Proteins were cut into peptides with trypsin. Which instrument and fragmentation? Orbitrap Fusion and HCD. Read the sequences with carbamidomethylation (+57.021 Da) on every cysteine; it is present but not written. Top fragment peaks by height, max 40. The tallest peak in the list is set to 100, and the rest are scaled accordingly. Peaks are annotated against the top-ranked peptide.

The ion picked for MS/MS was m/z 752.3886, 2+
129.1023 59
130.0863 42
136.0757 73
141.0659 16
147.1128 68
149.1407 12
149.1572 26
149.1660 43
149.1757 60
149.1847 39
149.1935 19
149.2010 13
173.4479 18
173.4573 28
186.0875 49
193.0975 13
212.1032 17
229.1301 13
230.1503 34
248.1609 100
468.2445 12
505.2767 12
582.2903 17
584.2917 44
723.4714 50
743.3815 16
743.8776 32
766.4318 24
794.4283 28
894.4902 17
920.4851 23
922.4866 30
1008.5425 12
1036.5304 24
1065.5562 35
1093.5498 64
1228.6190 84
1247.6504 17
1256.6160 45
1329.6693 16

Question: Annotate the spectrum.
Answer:
y1 147.1128
y2 248.1609
y4 468.2445
y5 582.2903
y8 920.4851
y11 1247.6504
b3 186.0875
b7 584.2917
b9 794.4283
b10 922.4866
b11 1036.5304
b12 1093.5498
b13 1256.6160
y1-H2O 129.1023
y1-NH3 130.0863
y2-H2O 230.1503
a9 766.4318
a10 894.4902
a12 1065.5562
a13 1228.6190
prec-H2O²⁺ 743.3815
prec-NH3²⁺ 743.8776
imm(Y) 136.0757

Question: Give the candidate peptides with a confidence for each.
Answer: GGAAGNRPLQNGYTK
Certainty: firm, 99%
Other possibilities: none